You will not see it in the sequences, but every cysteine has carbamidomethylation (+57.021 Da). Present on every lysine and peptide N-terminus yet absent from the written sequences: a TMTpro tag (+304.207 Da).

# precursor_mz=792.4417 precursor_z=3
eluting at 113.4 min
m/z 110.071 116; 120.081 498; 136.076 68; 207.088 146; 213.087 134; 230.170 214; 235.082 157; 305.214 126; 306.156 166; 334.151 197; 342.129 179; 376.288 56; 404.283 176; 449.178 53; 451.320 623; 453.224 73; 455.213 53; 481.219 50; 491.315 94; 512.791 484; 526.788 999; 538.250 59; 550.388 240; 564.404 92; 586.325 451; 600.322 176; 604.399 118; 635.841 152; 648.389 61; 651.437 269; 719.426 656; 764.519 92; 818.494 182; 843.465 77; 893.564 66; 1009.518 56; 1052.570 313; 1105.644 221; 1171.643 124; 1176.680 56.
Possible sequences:
1. VSLDVN[Ammonia-loss]HFAPDELTVK: medium
Peaks accounted for:
m/z 110.071 116 (H immonium); 120.081 498 (F immonium); 136.076 68 (n/a); 207.088 146 (int. N[Ammonia-loss]H-CO); 213.087 134 (int. PD); 230.170 214 (n/a); 235.082 157 (int. N[Ammonia-loss]H); 305.214 126 (whole tag); 306.156 166 (n/a); 334.151 197 (int. VN[Ammonia-loss]H); 342.129 179 (int. PDE); 376.288 56 (a1); 404.283 176 (b1); 449.178 53 (int. DVN[Ammonia-loss]H); 451.320 623 (y1); 453.224 73 (int. HFAP); 455.213 53 (int. PDEL); 481.219 50 (int. VN[Ammonia-loss]HF); 491.315 94 (b2); 512.791 484 (n/a); 526.788 999 (b7^2); 538.250 59 (n/a); 550.388 240 (y2); 564.404 92 (n/a); 586.325 451 (n/a); 600.322 176 (b8^2); 604.399 118 (b3); 635.841 152 (b9^2); 648.389 61 (n/a); 651.437 269 (y3); 719.426 656 (b4); 764.519 92 (y4); 818.494 182 (b5); 843.465 77 (n/a); 893.564 66 (y5); 1009.518 56 (n/a); 1052.570 313 (b7); 1105.644 221 (y7); 1171.643 124 (n/a); 1176.680 56 (y8).

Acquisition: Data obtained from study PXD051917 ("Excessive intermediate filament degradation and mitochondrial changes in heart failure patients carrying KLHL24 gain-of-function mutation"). Organism: Homo sapiens. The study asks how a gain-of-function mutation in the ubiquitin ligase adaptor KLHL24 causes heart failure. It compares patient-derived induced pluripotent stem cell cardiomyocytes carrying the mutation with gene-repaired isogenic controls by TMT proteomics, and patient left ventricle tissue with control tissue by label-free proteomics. Protein cleavage by trypsin. Mass spectrometer Orbitrap Exploris 480, fragmentation HCD.